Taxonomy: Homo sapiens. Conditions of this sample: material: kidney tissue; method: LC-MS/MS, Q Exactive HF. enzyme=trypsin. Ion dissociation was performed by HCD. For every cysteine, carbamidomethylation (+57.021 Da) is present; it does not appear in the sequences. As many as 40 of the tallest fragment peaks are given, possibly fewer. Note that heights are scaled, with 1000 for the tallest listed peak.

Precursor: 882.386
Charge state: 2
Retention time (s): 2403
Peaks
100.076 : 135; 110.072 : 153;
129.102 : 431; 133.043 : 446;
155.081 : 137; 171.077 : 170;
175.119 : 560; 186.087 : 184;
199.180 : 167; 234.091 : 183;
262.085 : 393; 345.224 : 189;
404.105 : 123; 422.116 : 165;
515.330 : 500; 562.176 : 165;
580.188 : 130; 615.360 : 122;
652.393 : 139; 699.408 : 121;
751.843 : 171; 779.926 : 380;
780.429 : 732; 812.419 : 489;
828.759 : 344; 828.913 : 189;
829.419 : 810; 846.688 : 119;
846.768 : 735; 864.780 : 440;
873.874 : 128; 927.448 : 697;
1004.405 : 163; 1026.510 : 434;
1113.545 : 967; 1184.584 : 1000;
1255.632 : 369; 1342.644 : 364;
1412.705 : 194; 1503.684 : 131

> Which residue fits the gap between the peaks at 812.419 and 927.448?
The peaks are 115.029 apart, matching aspartate (D) with residue mass 115.027.

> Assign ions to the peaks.
175.119 y1, 345.224 y3, 515.330 y5, 652.393 y6, 812.419 y7, 927.448 y8, 1026.510 y9, 1113.545 y10, 1184.584 y11, 1255.632 y12, 1342.644 y13, 751.843 y14^2, 262.085 b2, 422.116 b3, 580.188 b5, 404.105 b3-H2O, 562.176 b5-H2O, 133.043 a1, 234.091 a2, 873.874 parent-NH3^2, 110.072 H immonium

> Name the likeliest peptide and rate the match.
CTCSAASVDCHGLGLR
Certainty: very strong

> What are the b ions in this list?
b2, b3 and b5.

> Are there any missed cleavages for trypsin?
There are none.